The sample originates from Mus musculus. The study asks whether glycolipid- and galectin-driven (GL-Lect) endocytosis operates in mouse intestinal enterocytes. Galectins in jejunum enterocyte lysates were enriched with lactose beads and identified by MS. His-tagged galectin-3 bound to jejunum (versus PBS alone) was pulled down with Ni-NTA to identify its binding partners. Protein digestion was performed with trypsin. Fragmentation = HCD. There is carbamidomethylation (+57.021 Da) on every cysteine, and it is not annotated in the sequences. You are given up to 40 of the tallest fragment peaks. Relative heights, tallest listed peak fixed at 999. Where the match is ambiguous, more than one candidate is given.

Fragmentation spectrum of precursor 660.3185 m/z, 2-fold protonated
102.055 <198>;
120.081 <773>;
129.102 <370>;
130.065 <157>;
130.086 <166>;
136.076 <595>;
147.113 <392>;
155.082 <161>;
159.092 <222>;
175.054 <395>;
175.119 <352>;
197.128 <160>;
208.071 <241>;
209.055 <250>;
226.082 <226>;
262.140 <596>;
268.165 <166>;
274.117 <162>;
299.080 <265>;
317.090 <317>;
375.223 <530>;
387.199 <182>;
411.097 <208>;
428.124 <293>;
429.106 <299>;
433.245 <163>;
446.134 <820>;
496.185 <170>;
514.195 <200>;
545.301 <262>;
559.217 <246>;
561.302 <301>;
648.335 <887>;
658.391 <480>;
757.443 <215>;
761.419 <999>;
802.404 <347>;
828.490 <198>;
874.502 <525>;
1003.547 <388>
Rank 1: [Acetyl]-CNEIISWLDK (confidence 0.80)
Neutral mass: 1318.622 Da
Fragment assignments:
102.055 <198> = imm E;
120.081 <773> = ?;
129.102 <370> = y1-H2O;
130.065 <157> = ?;
130.086 <166> = y1-NH3;
136.076 <595> = ?;
147.113 <392> = y1;
155.082 <161> = ?;
159.092 <222> = imm W;
175.054 <395> = a1;
175.119 <352> = ?;
197.128 <160> = ?;
208.071 <241> = ?;
209.055 <250> = ?;
226.082 <226> = ?;
262.140 <596> = y2;
268.165 <166> = ?;
274.117 <162> = int SW;
299.080 <265> = b2-H2O;
317.090 <317> = b2;
375.223 <530> = y3;
387.199 <182> = int ISW;
411.097 <208> = ?;
428.124 <293> = b3-H2O;
429.106 <299> = b3-NH3;
433.245 <163> = ?;
446.134 <820> = b3;
496.185 <170> = ?;
514.195 <200> = ?;
545.301 <262> = ?;
559.217 <246> = b4;
561.302 <301> = y4;
648.335 <887> = y5;
658.391 <480> = ?;
757.443 <215> = ?;
761.419 <999> = y6;
802.404 <347> = ?;
828.490 <198> = ?;
874.502 <525> = y7;
1003.547 <388> = y8